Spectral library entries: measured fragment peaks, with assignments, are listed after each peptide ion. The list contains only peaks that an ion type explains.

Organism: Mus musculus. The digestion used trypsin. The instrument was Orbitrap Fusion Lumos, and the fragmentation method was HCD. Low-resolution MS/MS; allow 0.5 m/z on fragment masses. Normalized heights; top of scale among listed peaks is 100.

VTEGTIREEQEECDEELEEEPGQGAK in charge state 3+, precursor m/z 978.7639
[
* 173.10; 13 <a2>
* 275.23; 15 <y3>
* 557.30; 100 <y6>
* 558.46; 33 <y6 13C>
* 668.40; 16 <y7-H2O>
* 686.43; 21 <y7>
* 757.54; 13 <b7>
* 810.68; 21 <b14 2+ or y21-H2O 3+>
* 815.44; 18 <y8>
* 926.52; 10 <y9-H2O>
* 944.52; 27 <y9>
* 945.47; 11 <y9 13C>
* 1015.54; 14 <b9>
* 1057.65; 10 <y10>
* 1143.71; 10 <b10>
* 1167.60; 8 <y20 2+>
* 1186.60; 12 <y11>
* 1272.74; 19 <b11>
* 1273.62; 9 <b11 13C>
* 1401.81; 13 <b12>
* 1504.80; 9 <b13>
]
Reliability: secure

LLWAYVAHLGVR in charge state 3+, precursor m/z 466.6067
[
* 136.03; 40 <immonium Y>
* 159.05; 66 <immonium W>
* 199.19; 100 <a2>
* 227.15; 25 <b2>
* 324.26; 30 <b5 2+>
* 326.81; 24 <y6 2+>
* 331.19; 21 <y3>
* 376.31; 25 <y7 2+>
* 444.30; 28 <y4>
* 449.25; 29 <y8-NH3 2+ or y8-H2O 2+>
* 457.91; 46 <y8 2+>
* 493.50; 47 <y9 2+>
* 581.36; 38 <y5>
* 586.56; 32 <y10 2+>
* 652.43; 64 <y6>
* 653.39; 29 <y6 13C>
* 751.55; 42 <y7>
* 752.48; 19 <y7 13C>
* 914.59; 47 <y8>
* 915.56; 22 <y8 13C>
* 985.57; 32 <y9>
]
Reliability: secure